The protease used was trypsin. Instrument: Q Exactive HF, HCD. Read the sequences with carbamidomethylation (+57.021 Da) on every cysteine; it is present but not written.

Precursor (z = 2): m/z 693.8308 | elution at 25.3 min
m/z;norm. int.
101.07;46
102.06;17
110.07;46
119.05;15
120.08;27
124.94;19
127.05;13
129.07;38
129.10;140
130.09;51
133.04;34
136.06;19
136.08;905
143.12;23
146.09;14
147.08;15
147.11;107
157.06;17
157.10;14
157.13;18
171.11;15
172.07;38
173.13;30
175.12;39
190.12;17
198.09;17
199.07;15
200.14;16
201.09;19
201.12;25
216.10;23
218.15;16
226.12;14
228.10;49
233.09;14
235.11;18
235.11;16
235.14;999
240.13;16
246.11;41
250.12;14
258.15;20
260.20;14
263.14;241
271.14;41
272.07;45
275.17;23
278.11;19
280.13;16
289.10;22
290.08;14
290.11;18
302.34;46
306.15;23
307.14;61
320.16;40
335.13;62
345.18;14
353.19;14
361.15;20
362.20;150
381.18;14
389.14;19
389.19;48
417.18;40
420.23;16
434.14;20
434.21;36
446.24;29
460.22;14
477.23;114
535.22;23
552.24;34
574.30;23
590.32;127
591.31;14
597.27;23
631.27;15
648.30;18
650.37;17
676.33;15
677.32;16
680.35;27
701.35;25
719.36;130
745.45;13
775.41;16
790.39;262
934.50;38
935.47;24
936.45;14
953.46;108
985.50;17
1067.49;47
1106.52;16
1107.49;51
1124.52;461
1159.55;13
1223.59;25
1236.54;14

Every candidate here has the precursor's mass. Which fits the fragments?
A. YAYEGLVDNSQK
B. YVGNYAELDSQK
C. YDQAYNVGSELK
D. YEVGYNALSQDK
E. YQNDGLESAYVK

B - YVGNYAELDSQK. Matched b and y ions: 5 for A, 14 for B, 3 for C, 5 for D and 2 for E.

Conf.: 0.99
Peak assignments: 235.14 [a2], 136.08 [imm. Y], 1124.52 [y10], 790.39 [y7], 263.14 [b2], 362.20 [y3], 129.10 [y1-18], 719.36 [y6], 590.32 [y5], 477.23 [y4], 953.46 [y8], 147.11 [y1], 335.13 [internal GNY], 130.09 [y1-17], 1107.49 [y10-17], 101.07 [imm. Q], 271.14 [internal VGN], 320.16 [b3], 417.18 [b4-17], 172.07 [internal GN], 434.21 [b4], 1223.59 [y11], 701.35 [y6-18], 275.17 [y2], 216.10 [internal SQ], 597.27 [b5], 258.15 [y2-17], 201.09 [internal AE], 278.11 [internal NY], 235.11 [internal YA], 102.06 [imm. E], 198.09 [internal SQ-18], 157.10 [internal VG], 250.12 [internal NY-28], 345.18 [y3-17]